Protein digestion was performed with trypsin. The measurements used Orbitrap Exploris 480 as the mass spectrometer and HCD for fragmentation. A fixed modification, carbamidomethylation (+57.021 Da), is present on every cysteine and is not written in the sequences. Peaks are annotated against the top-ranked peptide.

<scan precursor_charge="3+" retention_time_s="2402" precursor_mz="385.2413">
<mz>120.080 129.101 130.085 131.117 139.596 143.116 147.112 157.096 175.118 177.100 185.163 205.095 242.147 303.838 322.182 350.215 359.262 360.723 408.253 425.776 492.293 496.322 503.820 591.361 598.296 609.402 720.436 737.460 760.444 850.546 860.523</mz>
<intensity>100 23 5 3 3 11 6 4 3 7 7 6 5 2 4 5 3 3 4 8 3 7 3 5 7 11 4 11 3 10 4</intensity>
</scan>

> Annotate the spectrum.
120.080: imm F, 129.101: y1-H2O, 130.085: y1-NH3, 147.112: y1, 157.096: int(GV), 177.100: a2, 205.095: b2, 242.147: int(LQ), 350.215: int(IHV), 359.262: y3, 360.723: y6-NH3++, 425.776: y7++, 492.293: int(LQIH), 496.322: y4, 503.820: y9++, 609.402: y5, 720.436: y6-NH3, 737.460: y6, 850.546: y7

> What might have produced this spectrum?
  FGVLQIHVLK	very high, 99%

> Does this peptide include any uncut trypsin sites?
None.

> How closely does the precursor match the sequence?
Computed m/z 385.2412, giving +0.1 ppm error.